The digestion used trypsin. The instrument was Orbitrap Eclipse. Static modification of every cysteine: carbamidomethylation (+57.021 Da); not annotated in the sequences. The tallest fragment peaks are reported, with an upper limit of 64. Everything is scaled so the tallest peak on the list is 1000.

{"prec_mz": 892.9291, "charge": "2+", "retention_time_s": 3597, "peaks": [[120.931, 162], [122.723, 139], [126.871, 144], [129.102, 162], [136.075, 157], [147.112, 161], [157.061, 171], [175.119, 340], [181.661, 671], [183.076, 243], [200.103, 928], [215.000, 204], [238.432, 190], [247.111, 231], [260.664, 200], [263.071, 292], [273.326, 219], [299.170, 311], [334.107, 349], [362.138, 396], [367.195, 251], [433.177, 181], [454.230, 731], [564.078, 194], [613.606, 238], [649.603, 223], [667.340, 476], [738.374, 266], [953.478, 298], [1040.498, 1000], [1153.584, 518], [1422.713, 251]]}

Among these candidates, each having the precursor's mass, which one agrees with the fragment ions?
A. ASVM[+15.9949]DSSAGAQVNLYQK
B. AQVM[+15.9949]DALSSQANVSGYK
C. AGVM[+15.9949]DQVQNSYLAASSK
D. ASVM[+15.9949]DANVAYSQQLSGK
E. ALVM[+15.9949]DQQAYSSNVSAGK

B; AQVM[+15.9949]DALSSQANVSGYK.

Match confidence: very strong
Identified fragments: 1040.498 (y10+), 200.103 (b2+), 454.230 (y4+), 1153.584 (y11+), 667.340 (y6+), 362.138 (int VM[+15.9949]D), 334.107 (int M[+15.9949]DA), 299.170 (b3+), 263.071 (int M[+15.9949]D), 738.374 (y7+), 367.195 (y3+), 183.076 (b2-NH3+), 247.111 (int VM[+15.9949]), 433.177 (int VM[+15.9949]DA), 129.102 (y1-H2O+), 147.112 (y1+), 136.075 (immonium Y)